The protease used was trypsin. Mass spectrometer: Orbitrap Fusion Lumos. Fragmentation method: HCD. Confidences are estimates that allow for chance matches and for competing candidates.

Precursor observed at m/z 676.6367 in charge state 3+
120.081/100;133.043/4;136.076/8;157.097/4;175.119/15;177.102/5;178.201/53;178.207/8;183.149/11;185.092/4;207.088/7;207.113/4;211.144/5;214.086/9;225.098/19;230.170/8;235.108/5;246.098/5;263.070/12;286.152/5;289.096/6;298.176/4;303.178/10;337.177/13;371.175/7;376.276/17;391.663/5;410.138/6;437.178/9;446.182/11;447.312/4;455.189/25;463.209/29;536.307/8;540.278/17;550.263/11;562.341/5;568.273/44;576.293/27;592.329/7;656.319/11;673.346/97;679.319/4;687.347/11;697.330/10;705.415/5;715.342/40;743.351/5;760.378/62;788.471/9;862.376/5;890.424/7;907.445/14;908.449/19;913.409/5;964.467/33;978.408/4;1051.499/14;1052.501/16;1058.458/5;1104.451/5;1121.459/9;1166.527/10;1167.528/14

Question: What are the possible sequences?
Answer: HSTELFM(ox)DSGFSPLC(cam)QR
Posterior probability: 0.99

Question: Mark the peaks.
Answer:
  120.081 immonium F
  133.043 immonium C(cam)
  157.097 int SP-CO
  175.119 y1
  183.149 int PL-CO
  185.092 int SP
  207.088 b2-H2O
  207.113 int FS-CO
  211.144 int PL
  225.098 b2
  235.108 int FS
  263.070 int M(ox)D
  286.152 y2-NH3
  289.096 int C(cam)Q
  298.176 int SPL
  303.178 y2
  337.177 y5++
  371.175 int PLC(cam)
  410.138 int FM(ox)D
  437.178 b4-H2O
  446.182 y3-NH3
  455.189 b4
  463.209 y3
  540.278 a5
  550.263 b5-H2O
  568.273 b5
  576.293 y4
  656.319 y5-NH3
  673.346 y5
  687.347 a6
  697.330 b6-H2O
  715.342 b6
  743.351 y6-NH3
  760.378 y6
  862.376 b7
  890.424 y7-NH3
  907.445 y7
  913.409 b8-CH4SO
  964.467 y8
  1051.499 y9
  1052.501 y9 M+1
  1121.459 b10
  1166.527 y10
  1167.528 y10 M+1

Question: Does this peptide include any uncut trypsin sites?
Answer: No site was missed.

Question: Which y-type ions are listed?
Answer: y1, y2, y3, y4, y5, y6, y7, y8, y9 and y10.

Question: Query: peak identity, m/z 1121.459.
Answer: That peak, m/z 1121.459, is b10: the first 10 residues (HSTELFMDSG), charge 1+.